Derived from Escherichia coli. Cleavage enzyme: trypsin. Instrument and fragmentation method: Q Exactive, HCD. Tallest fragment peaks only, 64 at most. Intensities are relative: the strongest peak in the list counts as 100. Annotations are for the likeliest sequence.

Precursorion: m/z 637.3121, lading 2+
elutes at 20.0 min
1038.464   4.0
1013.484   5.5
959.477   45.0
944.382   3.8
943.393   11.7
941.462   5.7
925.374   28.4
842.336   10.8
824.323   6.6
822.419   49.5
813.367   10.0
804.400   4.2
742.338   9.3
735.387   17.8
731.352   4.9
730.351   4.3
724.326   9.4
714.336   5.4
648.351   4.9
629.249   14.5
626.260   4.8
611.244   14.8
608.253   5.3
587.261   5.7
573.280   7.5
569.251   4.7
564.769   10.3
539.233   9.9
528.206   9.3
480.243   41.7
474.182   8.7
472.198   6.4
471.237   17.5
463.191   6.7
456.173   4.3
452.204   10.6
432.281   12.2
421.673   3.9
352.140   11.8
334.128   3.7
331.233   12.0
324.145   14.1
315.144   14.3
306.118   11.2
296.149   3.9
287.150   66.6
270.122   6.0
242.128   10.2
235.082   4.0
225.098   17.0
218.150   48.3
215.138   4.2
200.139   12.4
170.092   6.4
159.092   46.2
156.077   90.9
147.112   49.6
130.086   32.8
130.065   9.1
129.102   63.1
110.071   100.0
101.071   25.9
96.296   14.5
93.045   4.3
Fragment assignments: 147.112 y1 +K, 218.150 y2 +A, 331.233 y3 +I, 432.281 y4 +T, 648.351 y6 +SE, 735.387 y7 +S, 822.419 y8 +S, 959.477 y9 +H, 480.243 y9++, 573.280 y10++ +W, 315.144 b2 +[Carbamidomethyl]-AW, 452.204 b3 +H, 539.233 b4 +S, 842.336 b7 +SSE, 421.673 b7++, 943.393 b8 +T, 472.198 b8++, 129.102 y1-H2O, 130.086 y1-NH3, 200.139 y2-H2O, 804.400 y8-H2O, 941.462 y9-H2O, 471.237 y9-H2O++, 564.769 y10-NH3++, 608.253 b5-H2O, 824.323 b7-H2O, 925.374 b8-H2O, 463.191 b8-H2O++, 1038.464 b9-H2O, 101.071 a1, 287.150 a2, 215.138 int. TI, 225.098 int. HS, 296.149 int. WH-CO, 324.145 int. WH, 110.071 Imm-H, 159.092 Imm-W
Peptide matches:
- [Carbamidomethyl]-AWHSSSETIAK (prob. 85%)
Chemical formula: C55H84N16O19
Calculated mass: 1272.6099 Da
Cleavages seen: 9 of 10
Source protein: Alkyl hydroperoxide reductase C (ahpC, P0AE10)
Protein positions: 81-91
Protein's organism: Escherichia coli
Measured neutral mass: 1272.610 Da